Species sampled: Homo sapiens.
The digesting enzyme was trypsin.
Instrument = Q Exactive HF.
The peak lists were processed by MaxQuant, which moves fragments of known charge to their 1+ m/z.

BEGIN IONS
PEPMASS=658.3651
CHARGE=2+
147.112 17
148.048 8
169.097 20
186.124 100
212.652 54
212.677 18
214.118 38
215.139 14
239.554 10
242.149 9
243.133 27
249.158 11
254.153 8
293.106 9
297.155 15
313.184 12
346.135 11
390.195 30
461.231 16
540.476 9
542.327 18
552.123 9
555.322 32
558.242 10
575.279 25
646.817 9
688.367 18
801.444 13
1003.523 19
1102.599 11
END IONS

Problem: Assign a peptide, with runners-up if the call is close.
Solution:
  NVVTTLLNAGGEK (99%)

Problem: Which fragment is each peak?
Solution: 147.112 [y1]; 390.195 [y4]; 461.231 [y5]; 575.279 [y6]; 688.367 [y7]; 801.444 [y8]; 1003.523 [y10]; 1102.599 [y11]; 214.118 [b2]; 313.184 [b3]; 558.242 [y6-NH3]; 186.124 [a2]; 215.139 [int TL]

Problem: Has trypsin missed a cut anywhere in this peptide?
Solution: No missed cleavages.